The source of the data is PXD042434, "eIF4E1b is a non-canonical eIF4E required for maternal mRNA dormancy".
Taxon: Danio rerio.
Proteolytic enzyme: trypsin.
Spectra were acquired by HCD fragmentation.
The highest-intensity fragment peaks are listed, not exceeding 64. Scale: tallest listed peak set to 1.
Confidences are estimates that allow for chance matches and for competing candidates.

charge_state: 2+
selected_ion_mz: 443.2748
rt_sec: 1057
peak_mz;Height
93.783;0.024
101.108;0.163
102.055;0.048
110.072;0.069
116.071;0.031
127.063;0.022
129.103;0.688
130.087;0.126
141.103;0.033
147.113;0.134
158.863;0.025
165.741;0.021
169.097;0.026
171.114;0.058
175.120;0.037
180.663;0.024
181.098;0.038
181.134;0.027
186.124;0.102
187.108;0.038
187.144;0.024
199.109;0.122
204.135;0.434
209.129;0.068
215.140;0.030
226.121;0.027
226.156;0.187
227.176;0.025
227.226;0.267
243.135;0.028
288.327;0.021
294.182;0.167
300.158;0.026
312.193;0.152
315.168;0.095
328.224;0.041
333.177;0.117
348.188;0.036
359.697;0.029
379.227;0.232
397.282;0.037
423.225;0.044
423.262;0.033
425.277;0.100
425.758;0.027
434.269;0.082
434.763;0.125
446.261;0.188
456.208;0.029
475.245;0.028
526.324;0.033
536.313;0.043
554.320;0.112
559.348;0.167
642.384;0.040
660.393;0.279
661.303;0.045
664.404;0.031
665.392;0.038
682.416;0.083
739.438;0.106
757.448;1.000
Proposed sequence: KPTILEGK
Assignment confidence: 99%
PTMs: none; Monoisotopic mass: 884.5331 Da; Explained intensity: 85%; Protein match: Myb-binding protein 1A-like protein (mybbp1a, Q6DRL5); Protein positions: 1194-1201; Residues the ladder does not order: none
Matched peaks:
147.113 y1
204.135 y2
333.177 y3
446.261 y4
559.348 y5
660.393 y6
757.448 y7
379.227 y7(2+)
226.156 b2
682.416 b6
739.438 b7
129.103 y1-H2O
130.087 y1-NH3
186.124 y2-H2O
187.108 y2-NH3
315.168 y3-H2O
642.384 y6-H2O
209.129 b2-NH3
423.262 b4-NH3
664.404 b6-H2O
665.392 b6-NH3
101.108 a1
434.269 parent-H2O(2+)
434.763 parent-NH3(2+)
171.114 internal PT-CO
181.098 internal PT-H2O
187.144 internal TI-CO
199.109 internal PT
215.140 internal TI
227.176 internal IL
243.135 internal LE
294.182 internal PTI-H2O
300.158 internal LEG
312.193 internal PTI
328.224 internal TIL
425.277 internal PTIL
554.320 internal PTILE
102.055 immonium E